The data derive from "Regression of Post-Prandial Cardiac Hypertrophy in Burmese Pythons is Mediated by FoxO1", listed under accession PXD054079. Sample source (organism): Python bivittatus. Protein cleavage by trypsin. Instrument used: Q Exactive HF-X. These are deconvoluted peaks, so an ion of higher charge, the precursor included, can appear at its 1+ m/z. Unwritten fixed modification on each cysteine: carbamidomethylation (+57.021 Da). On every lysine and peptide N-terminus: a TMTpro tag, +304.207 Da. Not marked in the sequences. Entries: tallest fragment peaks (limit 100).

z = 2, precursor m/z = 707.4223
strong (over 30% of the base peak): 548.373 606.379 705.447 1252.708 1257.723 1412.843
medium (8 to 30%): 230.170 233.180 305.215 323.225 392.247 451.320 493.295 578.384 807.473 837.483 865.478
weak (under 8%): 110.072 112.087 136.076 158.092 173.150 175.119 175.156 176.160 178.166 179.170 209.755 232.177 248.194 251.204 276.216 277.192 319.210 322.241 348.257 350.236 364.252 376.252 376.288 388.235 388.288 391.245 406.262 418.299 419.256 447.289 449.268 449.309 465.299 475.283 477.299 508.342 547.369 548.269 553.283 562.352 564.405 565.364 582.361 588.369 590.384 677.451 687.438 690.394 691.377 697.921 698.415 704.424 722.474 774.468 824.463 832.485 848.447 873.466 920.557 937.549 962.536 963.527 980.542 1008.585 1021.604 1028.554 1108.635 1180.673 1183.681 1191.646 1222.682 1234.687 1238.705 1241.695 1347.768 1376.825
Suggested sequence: TALNQMK (strong)
Modified residues: only the fixed ones | Explained intensity: 10% | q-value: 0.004 | Protein's organism: Python bivittatus | Observed mass: 1412.830 Da | Stretches of unproven order: none
Peak identities:
451.32: y1
582.36: y2
824.46: y4
937.55: y5
1008.59: y6
406.26: b1
477.30: b2
590.38: b3
704.42: b4
832.49: b5
963.53: b6
449.31: a2
698.42: prec-H2O^2
305.22: intact tag
Probable co-eluting peptide: STLVCPK [z=2] - b2 493.30, y2 548.37, b3 606.38, b4 705.45, y4 807.47, b5 865.48, y5 920.56, b6 962.54, y6 1021.60